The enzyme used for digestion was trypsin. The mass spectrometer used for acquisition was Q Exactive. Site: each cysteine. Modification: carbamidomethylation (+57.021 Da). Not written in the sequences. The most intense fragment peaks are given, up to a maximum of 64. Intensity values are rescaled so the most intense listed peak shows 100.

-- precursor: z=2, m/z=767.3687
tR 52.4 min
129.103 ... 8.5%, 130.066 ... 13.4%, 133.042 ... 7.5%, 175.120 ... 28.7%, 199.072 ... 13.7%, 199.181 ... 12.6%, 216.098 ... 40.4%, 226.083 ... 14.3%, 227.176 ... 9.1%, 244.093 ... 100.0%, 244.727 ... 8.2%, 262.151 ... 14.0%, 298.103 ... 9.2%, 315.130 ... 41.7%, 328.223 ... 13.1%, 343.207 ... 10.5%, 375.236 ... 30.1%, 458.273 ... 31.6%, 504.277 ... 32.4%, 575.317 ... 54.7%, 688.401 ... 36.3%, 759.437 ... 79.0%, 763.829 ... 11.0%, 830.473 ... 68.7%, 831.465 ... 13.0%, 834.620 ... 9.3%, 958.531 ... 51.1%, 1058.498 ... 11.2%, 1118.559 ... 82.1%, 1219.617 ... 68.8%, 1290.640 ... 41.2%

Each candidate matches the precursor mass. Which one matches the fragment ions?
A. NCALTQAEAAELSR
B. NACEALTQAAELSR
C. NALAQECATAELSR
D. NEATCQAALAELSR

Which one? D, NEATCQAALAELSR.

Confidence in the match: near certain, 99%
Fragment matches:
ion	m/z
immonium C(cam)	133.04
y1	175.12
a2	216.10
b2-H2O	226.08
b2	244.09
y2	262.15
b3-NH3	298.10
b3	315.13
y3	375.24
y4	504.28
y5	575.32
y6	688.40
y7	759.44
y8	830.47
y9	958.53
y10	1118.56
y11	1219.62
y12	1290.64